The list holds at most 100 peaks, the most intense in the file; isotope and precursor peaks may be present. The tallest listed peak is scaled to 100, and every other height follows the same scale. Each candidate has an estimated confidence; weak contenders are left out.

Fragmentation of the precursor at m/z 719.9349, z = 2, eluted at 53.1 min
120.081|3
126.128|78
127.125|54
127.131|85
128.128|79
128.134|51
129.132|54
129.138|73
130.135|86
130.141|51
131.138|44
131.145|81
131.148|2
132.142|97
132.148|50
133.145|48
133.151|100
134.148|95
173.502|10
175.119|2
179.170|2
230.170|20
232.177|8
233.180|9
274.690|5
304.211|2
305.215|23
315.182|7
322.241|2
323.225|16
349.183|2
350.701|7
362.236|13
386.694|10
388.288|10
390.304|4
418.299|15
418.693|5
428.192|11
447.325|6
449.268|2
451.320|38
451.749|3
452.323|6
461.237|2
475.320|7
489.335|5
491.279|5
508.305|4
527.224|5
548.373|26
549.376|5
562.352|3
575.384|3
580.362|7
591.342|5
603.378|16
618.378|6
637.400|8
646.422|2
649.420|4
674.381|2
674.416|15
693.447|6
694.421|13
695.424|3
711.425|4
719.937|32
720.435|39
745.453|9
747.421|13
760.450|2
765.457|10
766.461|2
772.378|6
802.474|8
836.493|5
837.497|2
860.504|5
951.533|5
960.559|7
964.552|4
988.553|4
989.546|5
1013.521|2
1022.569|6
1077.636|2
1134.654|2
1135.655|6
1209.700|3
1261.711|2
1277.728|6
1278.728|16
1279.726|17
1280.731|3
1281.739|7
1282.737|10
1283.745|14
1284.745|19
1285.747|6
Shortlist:
* [+304.2071]-GLQAAGWK[+304.2071], 99%
Modified residues: a TMTpro tag on the N-terminus and a TMTpro tag on K8; Monoisotopic mass: 1437.8589 Da; Error: -2.6 ppm; Cleavages seen: 7 of 7; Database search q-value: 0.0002; Source protein: RUS family member 1 (Rusf1, Q499P8); Taxon: Rattus norvegicus
Assignments: reporter ion at 133.151; reporter ion at 132.142; reporter ion at 134.148; reporter ion at 130.135; reporter ion at 127.131; reporter ion at 131.145; reporter ion at 128.128; reporter ion at 126.128; reporter ion at 129.138; reporter ion at 127.125; reporter ion at 129.132; reporter ion at 130.141; reporter ion at 128.134; reporter ion at 132.148; reporter ion at 133.145; reporter ion at 131.138; prec(2+) iso1 at 720.435; y1 at 451.320; prec(2+) at 719.937; whole tag at 305.215; b3 at 603.378; b4 at 674.416; y3 at 694.421; b1 at 362.236; y4 at 765.457; b5 at 745.453; y2 at 637.400; b6 at 802.474; b2 at 475.320; a7 at 960.559; y1 iso1 at 452.323; a2 at 447.325; y5 at 836.493; y6 at 964.552; b7 at 988.553; prec-NH3(2+) at 711.425; a3 at 575.384; y3 iso1 at 695.424; a4 at 646.422; y4 iso1 at 766.461; reporter ion at 131.148; y5 iso1 at 837.497; y7 at 1077.636

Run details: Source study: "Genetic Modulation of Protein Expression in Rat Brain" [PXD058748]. The material is from Rattus norvegicus. The sample: material: whole brain. Digestion: trypsin. Tandem mass spectra were obtained on Orbitrap Fusion by means of HCD fragmentation.